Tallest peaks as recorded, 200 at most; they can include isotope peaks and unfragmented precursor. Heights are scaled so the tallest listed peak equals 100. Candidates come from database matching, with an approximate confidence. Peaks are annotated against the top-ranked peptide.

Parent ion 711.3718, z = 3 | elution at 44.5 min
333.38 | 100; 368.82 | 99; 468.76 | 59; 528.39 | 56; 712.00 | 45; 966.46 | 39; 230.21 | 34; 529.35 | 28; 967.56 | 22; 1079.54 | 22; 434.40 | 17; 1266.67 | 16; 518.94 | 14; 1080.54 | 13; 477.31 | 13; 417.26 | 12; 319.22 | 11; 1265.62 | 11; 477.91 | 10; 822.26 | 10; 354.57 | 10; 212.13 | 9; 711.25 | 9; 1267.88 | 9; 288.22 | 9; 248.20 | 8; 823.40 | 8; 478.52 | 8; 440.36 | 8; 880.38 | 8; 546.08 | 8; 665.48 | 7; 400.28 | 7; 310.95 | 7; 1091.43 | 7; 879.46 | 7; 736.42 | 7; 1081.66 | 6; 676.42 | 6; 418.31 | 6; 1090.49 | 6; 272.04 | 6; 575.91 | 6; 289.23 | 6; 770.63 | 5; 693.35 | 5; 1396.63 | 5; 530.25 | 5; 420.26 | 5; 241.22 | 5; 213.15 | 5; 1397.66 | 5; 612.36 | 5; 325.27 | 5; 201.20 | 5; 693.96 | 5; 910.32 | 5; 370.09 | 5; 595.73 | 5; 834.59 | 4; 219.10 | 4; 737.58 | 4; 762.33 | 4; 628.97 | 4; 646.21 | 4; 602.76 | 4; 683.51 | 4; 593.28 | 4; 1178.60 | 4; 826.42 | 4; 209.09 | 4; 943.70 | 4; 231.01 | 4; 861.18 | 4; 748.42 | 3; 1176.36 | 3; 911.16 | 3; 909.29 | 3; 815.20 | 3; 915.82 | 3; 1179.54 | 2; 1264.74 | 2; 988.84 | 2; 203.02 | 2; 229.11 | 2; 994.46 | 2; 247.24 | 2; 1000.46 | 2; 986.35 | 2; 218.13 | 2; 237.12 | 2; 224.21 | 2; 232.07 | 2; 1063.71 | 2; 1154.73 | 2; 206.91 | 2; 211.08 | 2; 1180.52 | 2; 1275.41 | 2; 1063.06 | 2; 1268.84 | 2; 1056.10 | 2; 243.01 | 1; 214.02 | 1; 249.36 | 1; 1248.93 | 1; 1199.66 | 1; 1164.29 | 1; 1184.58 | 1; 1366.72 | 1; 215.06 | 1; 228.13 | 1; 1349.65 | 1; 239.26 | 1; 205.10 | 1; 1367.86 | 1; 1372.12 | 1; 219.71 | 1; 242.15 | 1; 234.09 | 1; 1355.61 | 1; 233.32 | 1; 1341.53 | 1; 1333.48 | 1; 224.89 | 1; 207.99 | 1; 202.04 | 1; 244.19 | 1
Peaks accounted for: y2 +IR at 288.22 | y3 +E at 417.26 | y6 +SEE at 762.33 | y8 +GF at 966.46 | y9 +I at 1079.54 | y10 +V at 1178.60 | y11 +S at 1265.62 | y12 +M at 1396.63 | b2 +(tmt)-AV at 400.28 | b3 +Q at 528.39 | b4 +H at 665.48 | b4^2 at 333.38 | b5 +A at 736.42 | b5^2 at 368.82 | b6^2 +M at 434.40 | b7^2 +S at 477.91 | b10^2 +VIG at 612.36 | b7-H2O^2 at 468.76 | y8 iso1 at 967.56 | y9 iso1 at 1080.54 | y10 iso1 at 1179.54 | y12 iso1 at 1397.66
Plausible peptides:
#1 (tmt)-AVQHAMSVIGFSEEEIR [confident, 99%]
PTMs: a TMT 6/10/11-plex tag on the N-terminus | Molecular formula: C90[13C]4H151N24[15N]O29S | Precursor error: +0.0 ppm | Share of listed intensity explained: 50% | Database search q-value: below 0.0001 | Taxon: Mus musculus | Measured neutral mass: 2131.094 Da

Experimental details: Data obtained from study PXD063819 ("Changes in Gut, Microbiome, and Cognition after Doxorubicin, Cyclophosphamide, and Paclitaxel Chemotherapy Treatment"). The analysed material came from Mus musculus. Proteolysis: trypsin. Instrument for these spectra: Orbitrap Eclipse. The fragment scans are low resolution (about ±0.5 m/z).